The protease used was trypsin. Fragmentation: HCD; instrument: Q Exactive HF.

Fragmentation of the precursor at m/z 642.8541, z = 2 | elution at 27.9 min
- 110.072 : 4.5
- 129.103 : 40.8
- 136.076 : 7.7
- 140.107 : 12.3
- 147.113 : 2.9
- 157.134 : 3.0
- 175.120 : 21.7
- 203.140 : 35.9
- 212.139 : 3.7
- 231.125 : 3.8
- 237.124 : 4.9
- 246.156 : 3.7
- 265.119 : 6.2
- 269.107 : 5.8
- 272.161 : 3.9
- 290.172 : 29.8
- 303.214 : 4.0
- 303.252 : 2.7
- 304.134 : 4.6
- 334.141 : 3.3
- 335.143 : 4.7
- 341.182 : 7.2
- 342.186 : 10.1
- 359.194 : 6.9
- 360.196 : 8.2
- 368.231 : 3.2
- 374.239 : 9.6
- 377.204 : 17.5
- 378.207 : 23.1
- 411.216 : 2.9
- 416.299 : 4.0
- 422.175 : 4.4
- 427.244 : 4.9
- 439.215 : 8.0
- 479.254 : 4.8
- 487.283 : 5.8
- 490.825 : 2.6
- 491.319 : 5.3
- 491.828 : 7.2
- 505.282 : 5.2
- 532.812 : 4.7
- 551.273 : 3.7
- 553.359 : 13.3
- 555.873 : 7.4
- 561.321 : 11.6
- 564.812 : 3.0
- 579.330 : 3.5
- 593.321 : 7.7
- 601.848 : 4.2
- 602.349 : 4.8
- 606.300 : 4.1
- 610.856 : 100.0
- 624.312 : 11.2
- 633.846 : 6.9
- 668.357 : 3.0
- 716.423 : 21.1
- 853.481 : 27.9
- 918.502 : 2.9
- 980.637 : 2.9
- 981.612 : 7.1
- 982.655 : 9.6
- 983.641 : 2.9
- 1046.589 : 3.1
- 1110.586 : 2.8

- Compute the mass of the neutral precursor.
  1283.694 Da, where the mass equals 2 times (m/z − 1.00728).

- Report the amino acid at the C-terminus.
  The residue is arginine (R).

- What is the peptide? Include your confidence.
  1. VGM[Oxidation]KHYHLKR, very strong

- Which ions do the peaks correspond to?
  610.856 -> p-CH4SO^2+, 129.103 -> a2, 853.481 -> y6, 175.120 -> y1, 716.423 -> y5, 553.359 -> y4, 561.321 -> y9-CH4SO^2+, 136.076 -> imm Y, 593.321 -> y9^2+, 633.846 -> p-H2O^2+, 427.244 -> y6^2+, 532.812 -> y8-CH4SO^2+, 304.134 -> b3, 110.072 -> imm H, 303.214 -> y2, 416.299 -> y3, 551.273 -> b5-H2O, 368.231 -> b4-CH4SO, 1046.589 -> b9-CH4SO, 564.812 -> y8^2+, 668.357 -> b6-CH4SO, 918.502 -> b8-CH4SO, 1110.586 -> b9

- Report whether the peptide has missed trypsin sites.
  Total missed: 2 (after K4 and K9).

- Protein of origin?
  Large ribosomal subunit protein uL15 (RPL27A, P46776), residues 56 to 65.

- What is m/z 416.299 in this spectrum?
  At m/z 416.299: y3, corresponding to the last 3 residues (LKR), charge 1+.